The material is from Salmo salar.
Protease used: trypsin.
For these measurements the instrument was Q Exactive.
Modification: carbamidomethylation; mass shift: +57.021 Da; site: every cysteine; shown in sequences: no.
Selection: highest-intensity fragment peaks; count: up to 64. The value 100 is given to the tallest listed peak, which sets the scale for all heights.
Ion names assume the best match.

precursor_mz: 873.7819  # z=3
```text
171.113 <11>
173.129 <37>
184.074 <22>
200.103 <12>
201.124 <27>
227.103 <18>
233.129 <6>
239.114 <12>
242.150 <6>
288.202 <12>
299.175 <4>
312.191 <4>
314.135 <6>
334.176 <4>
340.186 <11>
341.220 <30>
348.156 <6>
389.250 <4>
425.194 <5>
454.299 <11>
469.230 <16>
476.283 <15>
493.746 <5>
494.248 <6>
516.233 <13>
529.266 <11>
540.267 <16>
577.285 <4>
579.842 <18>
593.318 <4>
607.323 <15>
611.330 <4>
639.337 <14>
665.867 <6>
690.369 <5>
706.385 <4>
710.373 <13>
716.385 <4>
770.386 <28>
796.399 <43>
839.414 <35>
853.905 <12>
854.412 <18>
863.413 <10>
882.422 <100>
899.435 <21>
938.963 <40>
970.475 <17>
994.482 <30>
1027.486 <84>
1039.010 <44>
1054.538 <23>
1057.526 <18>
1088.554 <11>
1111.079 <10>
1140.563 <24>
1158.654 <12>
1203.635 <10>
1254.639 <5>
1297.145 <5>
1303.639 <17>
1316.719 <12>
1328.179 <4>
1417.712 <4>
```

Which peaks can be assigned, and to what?
ion	m/z
y2 +IR	288.202
y3 +T	389.250
y4 +S	476.283
y5 +M	607.323
y6 +Y	770.386
y7 +E	899.435
y8 +A	970.475
y9 +G	1027.486
y10 +L	1140.563
y11 +Y	1303.639
b3 +LVQ	341.220
b4 +L	454.299
b11	1203.635
b12 +L	1316.719
int(LGA)	242.150
int(LPT)	312.191
int(YLG)	334.176
int(PTTTD)	516.233

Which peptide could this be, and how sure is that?
LVQLPTTTDSFLYLGAEYMSTIR
Confidence: firm

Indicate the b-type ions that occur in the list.
b3, b4, b11 and b12.

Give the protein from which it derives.
Serotransferrin-1 (tf1, P80426), residues 303 to 325; the same sequence is also encoded elsewhere (other genes: 4).